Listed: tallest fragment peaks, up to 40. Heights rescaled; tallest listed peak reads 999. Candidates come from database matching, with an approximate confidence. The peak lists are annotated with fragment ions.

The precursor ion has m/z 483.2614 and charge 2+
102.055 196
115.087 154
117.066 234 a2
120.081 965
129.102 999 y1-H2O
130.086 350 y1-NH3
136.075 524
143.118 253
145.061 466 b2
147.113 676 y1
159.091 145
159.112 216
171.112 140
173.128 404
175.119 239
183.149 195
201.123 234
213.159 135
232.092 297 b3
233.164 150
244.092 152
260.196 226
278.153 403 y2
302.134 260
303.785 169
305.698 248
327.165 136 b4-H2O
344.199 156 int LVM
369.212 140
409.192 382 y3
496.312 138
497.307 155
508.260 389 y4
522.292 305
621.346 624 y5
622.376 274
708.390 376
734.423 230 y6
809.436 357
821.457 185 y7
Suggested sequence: SGSLLVMMK (prob. 99%)
PTMs: none
Elemental formula: C41H76N10O12S2
Error: -0.3 ppm
Observed mass: 964.508 Da
Residues the ladder does not order: S1-G2

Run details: organism=Actinia fragacea. Sample details: material: nematocysts; extract: SDT buffer protein extract, trypsin digest. Proteolytic enzyme: trypsin. Mass spectrometer used: Q Exactive HF.